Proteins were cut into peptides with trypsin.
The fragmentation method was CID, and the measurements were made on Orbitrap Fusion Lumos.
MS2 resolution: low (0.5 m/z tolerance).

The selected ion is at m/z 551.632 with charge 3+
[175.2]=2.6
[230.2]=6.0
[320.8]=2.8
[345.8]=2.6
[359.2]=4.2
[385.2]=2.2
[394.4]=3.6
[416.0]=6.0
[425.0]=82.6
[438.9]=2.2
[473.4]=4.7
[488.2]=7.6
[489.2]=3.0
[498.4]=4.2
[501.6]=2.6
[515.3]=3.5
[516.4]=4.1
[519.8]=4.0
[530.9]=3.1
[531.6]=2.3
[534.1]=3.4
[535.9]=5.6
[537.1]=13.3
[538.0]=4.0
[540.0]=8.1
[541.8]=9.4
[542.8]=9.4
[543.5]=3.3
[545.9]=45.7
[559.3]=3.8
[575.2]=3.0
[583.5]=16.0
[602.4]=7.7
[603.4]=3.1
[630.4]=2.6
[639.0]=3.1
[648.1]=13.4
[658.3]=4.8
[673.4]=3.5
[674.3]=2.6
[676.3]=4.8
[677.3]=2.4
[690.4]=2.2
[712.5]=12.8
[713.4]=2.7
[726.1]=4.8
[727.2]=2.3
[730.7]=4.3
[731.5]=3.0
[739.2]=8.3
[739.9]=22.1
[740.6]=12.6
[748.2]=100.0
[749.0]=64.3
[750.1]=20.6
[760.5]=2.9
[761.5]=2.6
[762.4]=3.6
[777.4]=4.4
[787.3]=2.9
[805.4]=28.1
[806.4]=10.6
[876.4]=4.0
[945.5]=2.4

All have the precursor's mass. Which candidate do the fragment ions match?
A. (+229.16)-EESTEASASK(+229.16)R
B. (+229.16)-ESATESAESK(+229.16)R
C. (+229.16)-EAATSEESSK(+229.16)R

Candidate A. Looking at matched b and y ions, we get 15 for A, 5 for B and 6 for C.

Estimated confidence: very strong
Peak assignments: y1 = 175.2, b1 = 359.2, y6++ = 425.0, b2 = 488.2, y8++ = 540.0, prec-H2O+++ = 545.9, b3 = 575.2, y9++ = 583.5, y10++ = 648.1, b4-H2O = 658.3, b4 = 676.3, b4 M+1 = 677.3, y4 = 690.4, b10++ = 739.9, y5 = 777.4, b5 = 805.4, b5 M+1 = 806.4, b6 = 876.4